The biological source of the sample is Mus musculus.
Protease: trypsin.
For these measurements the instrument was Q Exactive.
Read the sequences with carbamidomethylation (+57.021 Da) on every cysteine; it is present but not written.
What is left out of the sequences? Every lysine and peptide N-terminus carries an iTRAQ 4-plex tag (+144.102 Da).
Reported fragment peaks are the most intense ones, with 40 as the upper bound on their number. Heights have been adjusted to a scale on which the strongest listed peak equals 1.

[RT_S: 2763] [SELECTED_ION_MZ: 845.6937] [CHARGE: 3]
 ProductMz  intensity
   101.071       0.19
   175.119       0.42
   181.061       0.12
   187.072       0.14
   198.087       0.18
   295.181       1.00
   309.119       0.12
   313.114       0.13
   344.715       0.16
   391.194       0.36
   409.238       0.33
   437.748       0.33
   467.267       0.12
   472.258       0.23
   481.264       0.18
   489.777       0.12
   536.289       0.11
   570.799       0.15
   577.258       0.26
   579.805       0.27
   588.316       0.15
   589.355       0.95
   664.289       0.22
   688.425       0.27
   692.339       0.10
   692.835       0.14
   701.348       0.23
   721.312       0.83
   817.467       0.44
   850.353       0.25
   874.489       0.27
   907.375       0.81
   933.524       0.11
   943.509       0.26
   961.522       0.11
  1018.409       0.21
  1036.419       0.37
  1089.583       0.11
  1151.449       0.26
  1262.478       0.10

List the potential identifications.
KGDVEGSQS(+79.97)QDEGEGSGESER
Conf.: 95%
Close rivals: KGDVEGS(+79.97)QSQDEGEGSGESER - 5%

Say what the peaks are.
{"Q immonium": 101.071, "y1": 175.119, "EG internal": 187.072, "b3++": 295.181, "b4++": 344.715, "y3": 391.194, "b5++": 409.238, "b6++": 437.748, "b7-H2O++": 472.258, "b7++": 481.264, "b8-H2O++": 536.289, "y5": 577.258, "b9-H3PO4++": 579.805, "b3": 589.355, "y6": 664.289, "b4": 688.425, "b11-H3PO4++": 701.348, "y7": 721.312, "b5": 817.467, "y8": 850.353, "b6": 874.489, "y9": 907.375, "a7": 933.524, "b7-H2O": 943.509, "b7": 961.522, "y10-H2O": 1018.409, "y10": 1036.419, "b8": 1089.583, "y11": 1151.449, "y12-NH3": 1262.478}